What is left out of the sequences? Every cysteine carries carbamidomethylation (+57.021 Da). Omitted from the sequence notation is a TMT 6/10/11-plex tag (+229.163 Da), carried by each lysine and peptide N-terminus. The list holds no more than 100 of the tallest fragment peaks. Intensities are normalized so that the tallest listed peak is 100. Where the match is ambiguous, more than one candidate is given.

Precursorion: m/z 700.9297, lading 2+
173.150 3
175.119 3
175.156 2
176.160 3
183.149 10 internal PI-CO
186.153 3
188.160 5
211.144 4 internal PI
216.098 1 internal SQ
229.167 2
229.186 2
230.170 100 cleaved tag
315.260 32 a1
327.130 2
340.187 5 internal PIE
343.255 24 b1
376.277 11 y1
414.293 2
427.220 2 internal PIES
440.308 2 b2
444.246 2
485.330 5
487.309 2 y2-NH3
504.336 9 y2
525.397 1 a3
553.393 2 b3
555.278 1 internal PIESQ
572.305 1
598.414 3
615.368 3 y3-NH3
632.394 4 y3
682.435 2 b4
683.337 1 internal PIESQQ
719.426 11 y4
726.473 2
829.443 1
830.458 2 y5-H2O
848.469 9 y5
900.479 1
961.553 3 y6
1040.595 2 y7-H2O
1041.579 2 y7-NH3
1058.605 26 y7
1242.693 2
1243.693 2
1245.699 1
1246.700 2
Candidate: IPIESQQK
Assignment confidence: secure, 99%
PTMs: only the fixed ones; Formula: C57[13C]8H111N13[15N]2O18; Theoretical neutral mass: 1399.8441 Da; Precursor error: +0.6 ppm; Bond coverage: 7 of 7; Order taken from the database: none

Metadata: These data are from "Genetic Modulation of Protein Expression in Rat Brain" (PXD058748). The biological source of the sample is Rattus norvegicus. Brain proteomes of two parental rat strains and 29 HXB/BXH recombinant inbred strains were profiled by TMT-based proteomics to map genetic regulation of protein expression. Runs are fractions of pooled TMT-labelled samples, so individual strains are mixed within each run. The sample: material: whole brain. Protease for the digest: trypsin. Fragmentation was carried out by HCD, with Orbitrap Fusion as the instrument.